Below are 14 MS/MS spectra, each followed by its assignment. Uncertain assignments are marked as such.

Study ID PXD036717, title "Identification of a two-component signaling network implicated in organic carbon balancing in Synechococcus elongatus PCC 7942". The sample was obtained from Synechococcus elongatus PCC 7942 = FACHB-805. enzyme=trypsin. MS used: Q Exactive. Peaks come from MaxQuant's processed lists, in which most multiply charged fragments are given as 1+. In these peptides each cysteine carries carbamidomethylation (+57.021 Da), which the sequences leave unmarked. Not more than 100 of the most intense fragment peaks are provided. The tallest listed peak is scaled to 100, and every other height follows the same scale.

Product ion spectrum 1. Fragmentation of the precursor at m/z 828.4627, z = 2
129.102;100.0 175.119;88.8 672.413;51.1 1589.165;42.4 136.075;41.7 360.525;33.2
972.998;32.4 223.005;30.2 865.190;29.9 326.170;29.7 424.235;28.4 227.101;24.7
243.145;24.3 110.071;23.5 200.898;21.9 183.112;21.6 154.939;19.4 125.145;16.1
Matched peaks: y1 +R = 175.119, y5 = 672.413, b2 +KN = 243.145
Peptide: KNLSNAGIADIRVER
ID confidence: tentative, 60%
Alternatives: n/a

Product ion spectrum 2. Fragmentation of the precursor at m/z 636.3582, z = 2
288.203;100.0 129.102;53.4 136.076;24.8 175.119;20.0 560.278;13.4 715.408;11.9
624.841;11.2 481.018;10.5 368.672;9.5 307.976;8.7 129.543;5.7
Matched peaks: y1 +R = 175.119, y2 +I = 288.203, y7 = 715.408
Peptide: KNLSNAGIADIR
ID confidence: good, 90%
Alternatives: n/a
Mods: none
Calculated monoisotopic mass: 1270.6993 Da
From protein: Small ribosomal subunit protein uS3 (rpsC, Q31L13)
Residues: 45-56

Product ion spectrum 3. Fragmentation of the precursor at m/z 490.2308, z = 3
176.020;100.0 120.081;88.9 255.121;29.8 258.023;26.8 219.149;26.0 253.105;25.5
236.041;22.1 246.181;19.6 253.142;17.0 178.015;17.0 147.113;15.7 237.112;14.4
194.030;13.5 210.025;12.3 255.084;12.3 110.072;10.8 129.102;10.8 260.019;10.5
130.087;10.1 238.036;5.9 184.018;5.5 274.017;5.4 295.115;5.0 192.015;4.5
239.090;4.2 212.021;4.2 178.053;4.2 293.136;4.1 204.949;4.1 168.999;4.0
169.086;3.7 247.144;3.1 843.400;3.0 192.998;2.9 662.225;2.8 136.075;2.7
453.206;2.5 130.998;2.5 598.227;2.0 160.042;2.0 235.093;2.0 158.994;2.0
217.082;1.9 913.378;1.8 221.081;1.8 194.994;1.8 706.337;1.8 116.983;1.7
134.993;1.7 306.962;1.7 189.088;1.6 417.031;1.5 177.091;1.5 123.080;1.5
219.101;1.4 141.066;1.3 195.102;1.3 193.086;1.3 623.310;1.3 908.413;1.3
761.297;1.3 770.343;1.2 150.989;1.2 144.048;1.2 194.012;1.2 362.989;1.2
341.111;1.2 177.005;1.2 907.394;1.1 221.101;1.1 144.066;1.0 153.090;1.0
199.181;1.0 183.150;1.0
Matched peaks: y1 +K = 147.113, y2 +V = 246.181, y5 +FDD = 623.310, y6 +M(+15.99) = 770.343, y7 +H = 907.394, b2 +FV = 247.144, y1-H2O = 129.102, y1-NH3 = 130.087, y6-CH4SO = 706.337, y7-CH4SO = 843.400, a2 = 219.149, internal DTVH = 453.206, imm. H = 110.072, imm. F = 120.081
Peptide: FVDTVHM(+15.99)FDDVK
ID confidence: firm, 99%
Alternatives: n/a
Mods: oxidation on M7
Calculated monoisotopic mass: 1467.6704 Da
From protein: D-fructose 1,6-bisphosphatase class 2/sedoheptulose 1,7-bisphosphatase (Synpcc7942_0505, Q31QY2)
Residues: 329-340

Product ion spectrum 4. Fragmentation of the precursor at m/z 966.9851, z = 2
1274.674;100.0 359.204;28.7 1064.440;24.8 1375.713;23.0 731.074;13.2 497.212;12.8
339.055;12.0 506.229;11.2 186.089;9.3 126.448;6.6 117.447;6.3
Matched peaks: y3 +PSR = 359.204, y12 = 1274.674, y13 +T = 1375.713, internal NA = 186.089
Peptide: TENAAATPATEFAVTVPSR
ID confidence: tentative, 60%
Alternatives: n/a

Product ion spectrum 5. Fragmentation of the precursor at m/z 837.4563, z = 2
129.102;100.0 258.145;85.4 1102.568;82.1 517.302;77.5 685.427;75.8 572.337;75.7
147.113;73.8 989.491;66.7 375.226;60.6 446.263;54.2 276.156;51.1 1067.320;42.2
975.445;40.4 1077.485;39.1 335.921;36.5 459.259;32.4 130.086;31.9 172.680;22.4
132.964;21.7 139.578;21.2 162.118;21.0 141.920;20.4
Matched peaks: y1 +K = 147.113, y2 +E = 276.156, y3 +V = 375.226, y4 +A = 446.263, y5 +A = 517.302, y11 = 989.491, y12 +I = 1102.568, b5 = 459.259, b6 +I = 572.337, b7 +I = 685.427, y1-H2O = 129.102, y1-NH3 = 130.086, y2-H2O = 258.145
Peptide: KGATTIIGGGDSVAAVEK
ID confidence: good, 90%
Alternatives: n/a
Mods: none
Calculated monoisotopic mass: 1672.8996 Da

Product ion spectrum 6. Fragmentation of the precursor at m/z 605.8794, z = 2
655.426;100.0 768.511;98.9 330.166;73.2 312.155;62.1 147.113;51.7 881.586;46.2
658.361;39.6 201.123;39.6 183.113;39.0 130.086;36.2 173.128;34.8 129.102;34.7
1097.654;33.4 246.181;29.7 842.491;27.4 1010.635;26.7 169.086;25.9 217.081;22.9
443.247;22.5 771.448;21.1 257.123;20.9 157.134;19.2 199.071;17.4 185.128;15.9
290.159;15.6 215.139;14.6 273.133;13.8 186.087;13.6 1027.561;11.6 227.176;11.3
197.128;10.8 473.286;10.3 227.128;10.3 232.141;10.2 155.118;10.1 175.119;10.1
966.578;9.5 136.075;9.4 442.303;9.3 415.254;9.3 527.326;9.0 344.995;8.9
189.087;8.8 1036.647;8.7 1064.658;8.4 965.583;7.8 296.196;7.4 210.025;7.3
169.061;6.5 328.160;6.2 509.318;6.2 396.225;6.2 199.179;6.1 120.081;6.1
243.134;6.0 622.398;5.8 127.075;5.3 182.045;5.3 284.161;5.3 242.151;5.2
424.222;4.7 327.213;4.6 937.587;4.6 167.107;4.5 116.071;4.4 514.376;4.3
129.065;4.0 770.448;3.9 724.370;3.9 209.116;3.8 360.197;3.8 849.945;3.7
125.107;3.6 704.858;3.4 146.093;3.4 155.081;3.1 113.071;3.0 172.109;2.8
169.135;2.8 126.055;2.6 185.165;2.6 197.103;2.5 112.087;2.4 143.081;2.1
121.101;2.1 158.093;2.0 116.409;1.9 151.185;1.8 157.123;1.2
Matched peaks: y1 +K = 147.113, y2 +V = 246.181, y4 +PV = 442.303, y6 +GR = 655.426, y7 +L = 768.511, y8 +L = 881.586, y9 +E = 1010.635, y10 +S = 1097.654, b2 +LS = 201.123, b3 +E = 330.166, b4 +L = 443.247, b9 = 965.583, b10 +V = 1064.658, y1-H2O = 129.102, y1-NH3 = 130.086, b2-H2O = 183.113, b3-H2O = 312.155, a2 = 173.128, a4 = 415.254, a9 = 937.587, a10 = 1036.647, internal PV-CO = 169.135, internal SE-CO = 189.087, internal PV = 197.128, internal SE-H2O = 199.071, internal LL-CO = 199.179, internal EL-CO = 215.139, internal SE = 217.081, internal LL = 227.176, internal EL = 243.134, internal PVV = 296.196, internal LGR = 327.213, imm. R-NH3 = 112.087, b9 iso1 = 966.578
Peptide: LSELLGRPVVK
ID confidence: firm, 99%
Alternatives: n/a
Mods: none
Calculated monoisotopic mass: 1209.7445 Da

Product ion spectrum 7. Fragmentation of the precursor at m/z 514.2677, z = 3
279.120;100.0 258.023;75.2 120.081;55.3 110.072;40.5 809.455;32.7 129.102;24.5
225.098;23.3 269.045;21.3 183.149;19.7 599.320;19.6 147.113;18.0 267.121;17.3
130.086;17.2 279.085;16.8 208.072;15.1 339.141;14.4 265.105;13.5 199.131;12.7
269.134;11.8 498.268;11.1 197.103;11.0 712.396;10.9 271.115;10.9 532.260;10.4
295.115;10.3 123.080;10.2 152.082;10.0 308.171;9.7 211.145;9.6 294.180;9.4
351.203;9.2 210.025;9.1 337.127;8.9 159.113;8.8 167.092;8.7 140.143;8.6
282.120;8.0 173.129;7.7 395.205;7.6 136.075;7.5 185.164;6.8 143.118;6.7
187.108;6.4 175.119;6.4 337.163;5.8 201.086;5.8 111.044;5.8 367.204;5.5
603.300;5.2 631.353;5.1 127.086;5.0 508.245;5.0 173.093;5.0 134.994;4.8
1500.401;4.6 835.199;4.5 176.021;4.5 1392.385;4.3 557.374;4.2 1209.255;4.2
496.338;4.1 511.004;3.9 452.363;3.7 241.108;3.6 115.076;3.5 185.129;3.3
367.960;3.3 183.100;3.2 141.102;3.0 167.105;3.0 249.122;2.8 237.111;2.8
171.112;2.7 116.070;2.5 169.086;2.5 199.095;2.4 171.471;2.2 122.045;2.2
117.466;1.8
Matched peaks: y1 +K = 147.113, y2 +F = 294.180, y3 +G = 351.203, y4 +F = 498.268, y5 +T = 599.320, y6 +I = 712.396, y7 +P = 809.455, b2 +SH = 225.098, b3 +G = 282.120, b4 +I = 395.205, b5 +H = 532.260, b6 +A = 603.300, y1-H2O = 129.102, y1-NH3 = 130.086, a2 = 197.103, internal HGI = 308.171, imm. H = 110.072, imm. F = 120.081
Peptide: SHGIHAEPITFGFK
ID confidence: firm, 99%
Alternatives: n/a
Mods: none
Calculated monoisotopic mass: 1539.7834 Da

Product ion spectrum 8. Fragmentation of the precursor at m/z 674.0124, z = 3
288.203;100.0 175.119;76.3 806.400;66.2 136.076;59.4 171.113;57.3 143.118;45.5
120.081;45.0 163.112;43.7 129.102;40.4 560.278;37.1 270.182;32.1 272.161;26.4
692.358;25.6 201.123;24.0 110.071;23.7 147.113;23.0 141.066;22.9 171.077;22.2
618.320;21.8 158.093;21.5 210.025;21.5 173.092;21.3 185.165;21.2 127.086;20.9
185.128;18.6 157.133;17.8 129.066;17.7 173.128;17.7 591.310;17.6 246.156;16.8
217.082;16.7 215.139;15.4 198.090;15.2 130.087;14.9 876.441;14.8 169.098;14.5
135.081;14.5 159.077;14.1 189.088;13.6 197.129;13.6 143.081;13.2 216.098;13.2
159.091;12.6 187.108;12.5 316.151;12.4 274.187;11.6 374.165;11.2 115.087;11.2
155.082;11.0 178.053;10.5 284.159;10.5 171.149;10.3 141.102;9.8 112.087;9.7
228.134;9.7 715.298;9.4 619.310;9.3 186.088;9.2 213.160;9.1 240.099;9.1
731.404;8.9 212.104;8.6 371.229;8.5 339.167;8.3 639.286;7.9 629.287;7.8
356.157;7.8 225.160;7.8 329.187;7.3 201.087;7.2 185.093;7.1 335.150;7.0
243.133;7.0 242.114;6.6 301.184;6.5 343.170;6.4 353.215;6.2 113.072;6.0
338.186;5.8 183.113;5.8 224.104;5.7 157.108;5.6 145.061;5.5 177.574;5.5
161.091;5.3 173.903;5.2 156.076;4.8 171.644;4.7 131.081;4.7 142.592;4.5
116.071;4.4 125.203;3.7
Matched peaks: y1 +R = 175.119, y2 +L = 288.203, y5 +STD = 591.310, y6 +T = 692.358, y7 +N = 806.400, b2 +GL = 171.113, b3 +V = 270.182, y1-H2O = 157.108, y1-NH3 = 158.093, a2 = 143.118, internal LVAS = 371.229, imm. R-NH3 = 112.087
Peptide: GLVASTSEPATSINTSTDLR
ID confidence: good, 90%
Alternatives: n/a
Mods: none
Calculated monoisotopic mass: 2019.0120 Da
From protein: Photosystem II extrinsic protein O (psbO, P11472)
Residues: 152-171

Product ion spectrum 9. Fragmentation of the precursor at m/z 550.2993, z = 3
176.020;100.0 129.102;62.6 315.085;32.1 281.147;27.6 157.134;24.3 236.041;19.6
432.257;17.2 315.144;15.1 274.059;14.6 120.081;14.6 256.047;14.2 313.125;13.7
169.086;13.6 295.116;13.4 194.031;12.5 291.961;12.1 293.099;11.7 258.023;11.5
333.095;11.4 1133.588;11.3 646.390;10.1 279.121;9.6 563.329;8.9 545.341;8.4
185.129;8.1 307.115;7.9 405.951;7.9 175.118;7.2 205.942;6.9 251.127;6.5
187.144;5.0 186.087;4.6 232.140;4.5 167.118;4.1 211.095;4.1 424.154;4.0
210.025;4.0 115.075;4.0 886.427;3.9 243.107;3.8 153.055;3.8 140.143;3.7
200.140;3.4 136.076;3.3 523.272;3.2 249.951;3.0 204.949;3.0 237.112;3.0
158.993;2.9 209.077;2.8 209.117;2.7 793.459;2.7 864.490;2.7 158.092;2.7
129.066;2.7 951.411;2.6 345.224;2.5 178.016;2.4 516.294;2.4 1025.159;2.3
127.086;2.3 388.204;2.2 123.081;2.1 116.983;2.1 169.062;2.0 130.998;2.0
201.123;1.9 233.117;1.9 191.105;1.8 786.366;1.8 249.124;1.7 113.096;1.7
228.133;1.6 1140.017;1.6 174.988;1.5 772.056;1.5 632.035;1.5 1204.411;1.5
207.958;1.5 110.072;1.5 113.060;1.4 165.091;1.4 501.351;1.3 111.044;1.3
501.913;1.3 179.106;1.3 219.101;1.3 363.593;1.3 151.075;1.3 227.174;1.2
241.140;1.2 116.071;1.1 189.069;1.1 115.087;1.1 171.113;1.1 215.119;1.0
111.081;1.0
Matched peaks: y1 +R = 175.118, y2 +G = 232.140, y3 +L = 345.224, y4 +S = 432.257, y5 +I = 545.341, y6 +T = 646.390, y7 +F = 793.459, y8 +A = 864.490, y11 +PGD = 1133.588, b4 = 388.204, b5 +K = 516.294, y1-NH3 = 158.092, imm. F = 120.081
Peptide: KMGAKPGDAFTISLGR
ID confidence: good, 90%
Alternatives: n/a
Mods: none
Calculated monoisotopic mass: 1647.8767 Da
From protein: SpoVT-AbrB domain-containing protein (Synpcc7942_2255, Q31KY4)
Residues: 101-116

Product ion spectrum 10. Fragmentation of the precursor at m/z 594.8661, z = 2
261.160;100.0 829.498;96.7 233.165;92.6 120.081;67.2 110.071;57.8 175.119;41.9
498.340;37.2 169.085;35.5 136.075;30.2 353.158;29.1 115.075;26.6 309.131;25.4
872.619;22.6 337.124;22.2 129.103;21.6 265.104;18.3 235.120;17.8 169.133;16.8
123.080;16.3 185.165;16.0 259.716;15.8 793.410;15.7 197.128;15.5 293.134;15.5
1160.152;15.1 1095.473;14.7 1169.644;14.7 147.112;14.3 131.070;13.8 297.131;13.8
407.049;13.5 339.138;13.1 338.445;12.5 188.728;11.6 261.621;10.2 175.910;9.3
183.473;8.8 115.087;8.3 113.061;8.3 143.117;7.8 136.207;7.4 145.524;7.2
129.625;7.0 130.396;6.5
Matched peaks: y1 +R = 175.119, y4 +PLI = 498.340, y7 +PPH = 829.498, b2 +IF = 261.160, a2 = 233.165, internal VP-CO = 169.133, internal VP = 197.128, internal PH = 235.120, imm. H = 110.071, imm. F = 120.081
Peptide: IFVPPHPLIR
ID confidence: good, 90%
Alternatives: n/a
Mods: none
Calculated monoisotopic mass: 1187.7179 Da
From protein: Uracil phosphoribosyltransferase (upp, Q31MH4)
Residues: 7-16

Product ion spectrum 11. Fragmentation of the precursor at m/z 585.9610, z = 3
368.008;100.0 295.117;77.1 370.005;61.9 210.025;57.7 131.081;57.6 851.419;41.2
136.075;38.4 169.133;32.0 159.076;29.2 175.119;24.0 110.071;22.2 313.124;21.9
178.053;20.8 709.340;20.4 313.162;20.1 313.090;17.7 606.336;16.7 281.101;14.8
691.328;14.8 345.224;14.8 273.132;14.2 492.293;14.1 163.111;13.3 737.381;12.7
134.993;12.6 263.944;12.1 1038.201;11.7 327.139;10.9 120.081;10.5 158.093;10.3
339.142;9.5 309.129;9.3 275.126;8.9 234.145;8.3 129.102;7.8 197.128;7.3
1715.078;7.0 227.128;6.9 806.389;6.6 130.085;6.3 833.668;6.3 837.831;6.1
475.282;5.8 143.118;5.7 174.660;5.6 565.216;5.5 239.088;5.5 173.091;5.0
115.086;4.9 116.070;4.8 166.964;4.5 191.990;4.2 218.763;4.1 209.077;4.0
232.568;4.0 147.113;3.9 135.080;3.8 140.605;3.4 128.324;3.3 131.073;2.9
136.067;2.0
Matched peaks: y1 +R = 175.119, y3 +GI = 345.224, y4 +F = 492.293, y5 +N = 606.336, y6 +M = 737.381, y7 +N = 851.419, b6 = 709.340, b7 +P = 806.389, y1-NH3 = 158.093, b6-H2O = 691.328, imm. H = 110.071, imm. F = 120.081, imm. Y = 136.075
Peptide: VYHHTAPVNMNFGIR
ID confidence: firm, 99%
Alternatives: n/a
Mods: none
Calculated monoisotopic mass: 1754.8675 Da

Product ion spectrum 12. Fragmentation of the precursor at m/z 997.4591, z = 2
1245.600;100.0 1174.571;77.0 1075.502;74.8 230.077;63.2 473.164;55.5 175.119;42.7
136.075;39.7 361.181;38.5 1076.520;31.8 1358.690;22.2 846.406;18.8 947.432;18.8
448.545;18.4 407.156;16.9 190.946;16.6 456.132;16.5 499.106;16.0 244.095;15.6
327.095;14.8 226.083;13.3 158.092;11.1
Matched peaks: y1 +R = 175.119, y3 +GE = 361.181, y9 = 1075.502, y10 +V = 1174.571, y11 +A = 1245.600, y12 +L = 1358.690, b2 +ND = 230.077, b4 +NE = 473.164, y1-NH3 = 158.092, b3-NH3 = 327.095, b4-NH3 = 456.132, internal NE-H2O = 226.083, internal NE = 244.095, internal NEY = 407.156, imm. Y = 136.075
Peptide: NDNEYLAVQTDQIEGER
ID confidence: firm, 99%
Alternatives: n/a
Mods: none
Calculated monoisotopic mass: 1992.9025 Da

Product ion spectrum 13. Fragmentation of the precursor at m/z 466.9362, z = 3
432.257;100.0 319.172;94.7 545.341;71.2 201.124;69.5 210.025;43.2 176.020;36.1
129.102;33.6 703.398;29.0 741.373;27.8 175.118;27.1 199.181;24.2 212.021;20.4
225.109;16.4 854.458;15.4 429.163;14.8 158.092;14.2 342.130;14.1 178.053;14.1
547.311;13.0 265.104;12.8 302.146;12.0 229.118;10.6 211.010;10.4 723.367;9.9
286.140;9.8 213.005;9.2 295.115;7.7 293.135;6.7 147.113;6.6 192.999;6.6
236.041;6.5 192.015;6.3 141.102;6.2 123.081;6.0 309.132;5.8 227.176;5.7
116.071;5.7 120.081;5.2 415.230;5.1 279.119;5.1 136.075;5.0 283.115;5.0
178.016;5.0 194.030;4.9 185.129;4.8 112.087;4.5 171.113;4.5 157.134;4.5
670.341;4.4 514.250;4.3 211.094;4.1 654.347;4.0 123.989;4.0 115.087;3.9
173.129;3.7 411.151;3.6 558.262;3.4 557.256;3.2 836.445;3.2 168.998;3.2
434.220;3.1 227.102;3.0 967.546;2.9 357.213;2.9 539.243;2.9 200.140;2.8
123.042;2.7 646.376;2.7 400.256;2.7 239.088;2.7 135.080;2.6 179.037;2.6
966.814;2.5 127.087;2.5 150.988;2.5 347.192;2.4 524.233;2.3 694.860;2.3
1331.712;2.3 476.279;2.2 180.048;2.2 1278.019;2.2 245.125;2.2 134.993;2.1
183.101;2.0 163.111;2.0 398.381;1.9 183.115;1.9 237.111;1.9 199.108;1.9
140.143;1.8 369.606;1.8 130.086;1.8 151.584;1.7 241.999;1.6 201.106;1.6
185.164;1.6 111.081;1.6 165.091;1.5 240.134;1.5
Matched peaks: y1 +R = 175.118, y3 +GS = 319.172, y4 +I = 432.257, y5 +L = 545.341, b2 +LA = 185.129, b6 = 654.347, b7 +S = 741.373, b8 +I = 854.458, b9 +L = 967.546, y1-NH3 = 158.092, y2-NH3 = 245.125, y3-NH3 = 302.146, y4-NH3 = 415.230, b7-H2O = 723.367, b8-H2O = 836.445, a2 = 157.134, internal PED = 342.130, internal PEDS = 429.163, imm. R-NH3 = 112.087
Peptide: LAKPEDSILIGSR
ID confidence: firm, 99%
Alternatives: n/a
Mods: none
Calculated monoisotopic mass: 1397.7878 Da
From protein: DNA gyrase subunit A (gyrA, Q31RN3)
Residues: 656-668

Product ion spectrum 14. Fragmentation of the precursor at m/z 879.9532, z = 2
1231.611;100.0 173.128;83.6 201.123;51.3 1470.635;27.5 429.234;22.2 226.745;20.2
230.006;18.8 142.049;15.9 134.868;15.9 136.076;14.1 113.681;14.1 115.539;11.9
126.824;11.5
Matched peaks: y12 = 1231.611, b2 +SI = 201.123, b4 +LD = 429.234, a2 = 173.128
Peptide: SILDVSNTANQAAEVAR
ID confidence: tentative, 60%
Alternatives: n/a